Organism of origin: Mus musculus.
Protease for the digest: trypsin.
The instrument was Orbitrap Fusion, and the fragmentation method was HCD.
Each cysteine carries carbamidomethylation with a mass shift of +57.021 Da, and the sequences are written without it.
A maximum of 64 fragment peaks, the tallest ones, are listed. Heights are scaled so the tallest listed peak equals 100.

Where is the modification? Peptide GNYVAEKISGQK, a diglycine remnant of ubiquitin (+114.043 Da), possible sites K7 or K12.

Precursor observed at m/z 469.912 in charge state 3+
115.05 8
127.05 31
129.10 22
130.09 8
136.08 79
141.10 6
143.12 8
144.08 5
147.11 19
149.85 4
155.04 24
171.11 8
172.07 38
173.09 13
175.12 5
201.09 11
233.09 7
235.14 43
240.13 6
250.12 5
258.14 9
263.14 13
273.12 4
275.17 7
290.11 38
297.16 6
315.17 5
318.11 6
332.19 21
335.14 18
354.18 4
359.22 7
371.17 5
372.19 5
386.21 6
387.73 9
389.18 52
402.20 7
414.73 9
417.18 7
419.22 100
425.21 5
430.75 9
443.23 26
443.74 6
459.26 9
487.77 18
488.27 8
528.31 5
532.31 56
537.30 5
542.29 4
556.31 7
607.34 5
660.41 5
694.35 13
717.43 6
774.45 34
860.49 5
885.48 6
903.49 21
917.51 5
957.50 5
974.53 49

Modification site K7, peptide GNYVAEK(gg)ISGQK. K7 fits y3 at 332.19, y4 at 419.22 and y5 at 532.31; the alternative, K12, fails to.

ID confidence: confident, 99%
Interpreted peaks: [(147.11, "y1"), (275.17, "y2"), (332.19, "y3"), (419.22, "y4"), (532.31, "y5"), (774.45, "y6"), (387.73, "y6^2"), (903.49, "y7"), (974.53, "y8"), (487.77, "y8^2"), (537.30, "y9^2"), (172.07, "b2"), (335.14, "b3"), (129.10, "y1-18"), (130.09, "y1-17"), (258.14, "y2-17"), (315.17, "y3-17"), (402.20, "y4-17"), (885.48, "y7-18"), (957.50, "y8-17"), (155.04, "b2-17"), (318.11, "b3-17"), (417.18, "b4-17"), (144.08, "a2"), (143.12, "internal VA-28"), (171.11, "internal VA"), (173.09, "internal AE-28"), (201.09, "internal AE"), (235.14, "internal YV-28"), (263.14, "internal YV"), (273.12, "internal SGQ"), (372.19, "internal EK(gg)"), (386.21, "internal ISGQ"), (425.21, "internal AEK(gg)-18"), (443.23, "internal AEK(gg)"), (542.29, "internal VAEK(gg)"), (556.31, "internal AEK(gg)I"), (136.08, "imm(Y)")]